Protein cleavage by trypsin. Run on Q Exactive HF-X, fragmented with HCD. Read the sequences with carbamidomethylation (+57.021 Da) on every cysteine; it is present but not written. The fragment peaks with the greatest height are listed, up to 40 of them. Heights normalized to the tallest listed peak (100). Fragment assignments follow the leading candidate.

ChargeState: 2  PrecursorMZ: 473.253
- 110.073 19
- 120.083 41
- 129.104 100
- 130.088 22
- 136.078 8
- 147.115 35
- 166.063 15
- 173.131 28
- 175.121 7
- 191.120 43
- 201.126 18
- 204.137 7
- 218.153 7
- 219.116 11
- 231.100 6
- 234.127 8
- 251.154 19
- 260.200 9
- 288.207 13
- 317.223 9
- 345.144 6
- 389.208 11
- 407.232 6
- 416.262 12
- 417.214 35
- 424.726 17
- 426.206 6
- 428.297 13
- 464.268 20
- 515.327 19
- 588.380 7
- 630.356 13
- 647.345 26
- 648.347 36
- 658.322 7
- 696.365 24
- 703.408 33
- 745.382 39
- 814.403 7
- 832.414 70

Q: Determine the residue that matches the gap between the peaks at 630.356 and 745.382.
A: The match is asparagine (N) with deamidation: gap 115.026, residue mass 115.027.

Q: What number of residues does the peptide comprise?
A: Its length is 9 residues.

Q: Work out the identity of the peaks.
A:
- y1+, 147.115
- y2+, 218.153
- y5+, 515.327
- y6+, 630.356
- y7+, 745.382
- y8+, 832.414
- b2+, 201.126
- y1-H2O+, 129.104
- y1-NH3+, 130.088
- y8-H2O+, 814.403
- a2+, 173.131

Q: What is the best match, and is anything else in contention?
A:
* ISN(deam)DSPIAK (almost certain)

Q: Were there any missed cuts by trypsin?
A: No missed cleavages.